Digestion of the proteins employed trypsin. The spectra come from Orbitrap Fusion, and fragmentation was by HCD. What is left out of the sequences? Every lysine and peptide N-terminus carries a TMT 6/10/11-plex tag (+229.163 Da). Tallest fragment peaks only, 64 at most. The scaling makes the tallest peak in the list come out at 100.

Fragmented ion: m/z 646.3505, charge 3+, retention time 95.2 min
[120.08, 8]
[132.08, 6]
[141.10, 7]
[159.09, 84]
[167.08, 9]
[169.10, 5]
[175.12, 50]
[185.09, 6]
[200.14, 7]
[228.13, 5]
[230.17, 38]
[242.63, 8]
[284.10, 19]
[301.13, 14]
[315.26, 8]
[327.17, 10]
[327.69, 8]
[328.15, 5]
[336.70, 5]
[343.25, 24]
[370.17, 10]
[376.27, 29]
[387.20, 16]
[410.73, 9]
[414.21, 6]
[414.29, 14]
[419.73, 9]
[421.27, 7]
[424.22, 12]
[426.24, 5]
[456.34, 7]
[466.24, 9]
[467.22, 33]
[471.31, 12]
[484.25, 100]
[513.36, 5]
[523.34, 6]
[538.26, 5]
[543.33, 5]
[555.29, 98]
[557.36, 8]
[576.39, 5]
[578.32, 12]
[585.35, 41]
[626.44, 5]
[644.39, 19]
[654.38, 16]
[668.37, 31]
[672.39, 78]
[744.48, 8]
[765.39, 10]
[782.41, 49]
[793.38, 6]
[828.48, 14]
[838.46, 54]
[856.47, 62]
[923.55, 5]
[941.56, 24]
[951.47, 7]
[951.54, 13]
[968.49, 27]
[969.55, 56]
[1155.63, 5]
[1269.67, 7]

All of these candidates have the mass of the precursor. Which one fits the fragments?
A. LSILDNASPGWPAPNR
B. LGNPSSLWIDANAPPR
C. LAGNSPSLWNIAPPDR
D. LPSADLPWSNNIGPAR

LAGNSPSLWNIAPPDR, option C. b and y ions that find a matching peak: 2 for A, 2 for B, 17 for C and 3 for D.

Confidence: near certain
Assigned peaks: [(141.10, "internal-AP-CO"), (159.09, "W immonium"), (167.08, "internal-SP-H2O"), (169.10, "internal-AP"), (175.12, "y1"), (185.09, "internal-SP"), (200.14, "internal-NI-CO"), (228.13, "internal-NI"), (230.17, "tag ion"), (242.63, "y4++"), (301.13, "internal-WN"), (315.26, "a1"), (343.25, "b1"), (370.17, "y3-NH3"), (387.20, "y3"), (414.21, "internal-LWN"), (414.29, "b2"), (466.24, "y4-H2O"), (467.22, "y4-NH3"), (471.31, "b3"), (484.25, "y4"), (538.26, "y5-NH3"), (555.29, "y5"), (557.36, "a4"), (585.35, "b4"), (644.39, "a5"), (654.38, "b5-H2O"), (668.37, "y6"), (672.39, "b5"), (765.39, "y7-NH3"), (782.41, "y7"), (828.48, "a7"), (838.46, "b7-H2O"), (856.47, "b7"), (941.56, "a8"), (951.47, "y8-NH3"), (951.54, "b8-H2O"), (968.49, "y8"), (969.55, "b8"), (1155.63, "b9"), (1269.67, "b10")]